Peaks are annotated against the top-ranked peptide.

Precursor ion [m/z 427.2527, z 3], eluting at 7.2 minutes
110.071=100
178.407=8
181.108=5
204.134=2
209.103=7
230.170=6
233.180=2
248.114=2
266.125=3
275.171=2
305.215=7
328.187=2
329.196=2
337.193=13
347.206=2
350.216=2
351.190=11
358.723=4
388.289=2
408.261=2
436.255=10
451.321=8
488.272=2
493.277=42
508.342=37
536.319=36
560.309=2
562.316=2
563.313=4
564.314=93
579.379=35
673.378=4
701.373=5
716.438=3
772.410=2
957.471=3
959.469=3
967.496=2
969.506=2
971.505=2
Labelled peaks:
m/z 451.321: y1
m/z 508.342: y2
m/z 579.379: y3
m/z 716.438: y4
m/z 358.723: y4(2+)
m/z 436.255: b1
m/z 493.277: b2
m/z 564.314: b3
m/z 701.373: b4
m/z 351.190: b4(2+)
m/z 772.410: b5
m/z 408.261: a1
m/z 536.319: a3
m/z 673.378: a4
m/z 181.108: internal AH-CO
m/z 209.103: internal AH
m/z 266.125: internal GAH
m/z 110.071: imm(H)
m/z 305.215: whole tag
Call: [+304.2071]-MGAHAGK[+304.2071]
Posterior probability: 99%
Calculated monoisotopic mass: 1278.7364 Da
Explained intensity: 86%
Bonds covered: 6 of 6
Protein: Pre-mRNA-splicing factor RBM22 (RBM22, Q9NW64)
Organism: Homo sapiens
Observed mass: 1278.736 Da
Order not shown by the fragments: none

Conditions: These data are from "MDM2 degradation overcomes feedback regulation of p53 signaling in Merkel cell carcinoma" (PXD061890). Taxonomy: Homo sapiens. Peptides were generated by digestion with trypsin. Fragmentation by HCD; spectra measured on Orbitrap Fusion Lumos.